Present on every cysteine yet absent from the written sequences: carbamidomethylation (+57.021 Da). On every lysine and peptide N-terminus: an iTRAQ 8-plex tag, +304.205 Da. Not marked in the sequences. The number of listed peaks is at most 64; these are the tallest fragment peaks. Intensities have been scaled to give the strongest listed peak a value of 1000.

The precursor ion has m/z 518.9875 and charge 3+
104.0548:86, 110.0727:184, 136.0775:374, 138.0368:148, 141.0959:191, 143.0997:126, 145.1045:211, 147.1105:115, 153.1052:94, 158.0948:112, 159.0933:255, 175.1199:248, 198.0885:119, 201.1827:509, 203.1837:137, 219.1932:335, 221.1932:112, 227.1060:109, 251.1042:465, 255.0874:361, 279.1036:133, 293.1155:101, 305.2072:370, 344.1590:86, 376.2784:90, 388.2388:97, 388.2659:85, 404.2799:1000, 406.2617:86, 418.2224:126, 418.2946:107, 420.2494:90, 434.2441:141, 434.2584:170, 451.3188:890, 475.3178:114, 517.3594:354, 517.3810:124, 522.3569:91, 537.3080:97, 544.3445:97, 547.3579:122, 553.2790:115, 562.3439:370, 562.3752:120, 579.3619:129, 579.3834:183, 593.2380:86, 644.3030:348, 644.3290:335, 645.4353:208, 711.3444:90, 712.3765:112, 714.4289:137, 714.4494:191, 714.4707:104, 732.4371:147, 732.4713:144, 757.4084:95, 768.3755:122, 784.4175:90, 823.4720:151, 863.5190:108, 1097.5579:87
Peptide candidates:
1. VIQSMIQK 0.95
Modifications: only the fixed ones; Calculated monoisotopic mass: 1553.9425 Da; Error: -1.1 ppm; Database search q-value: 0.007; Stretches of unproven order: S4-I6
Peak assignments: 104.0548 (Imm-M), 404.2799 (b1), 451.3188 (y1), 517.3594 (b2), 562.3439 (y2-NH3), 579.3834 (y2), 645.4353 (b3), 714.4494 (b4-H2O)

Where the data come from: The sample analysed here came from Arachis hypogaea. The sample: run type: fraction series; material: shell; extract: high-pH reversed-phase peptide fraction; itraq channels: mixed treatment conditions. The protease here was trypsin. Acquisition was done on TripleTOF 5600.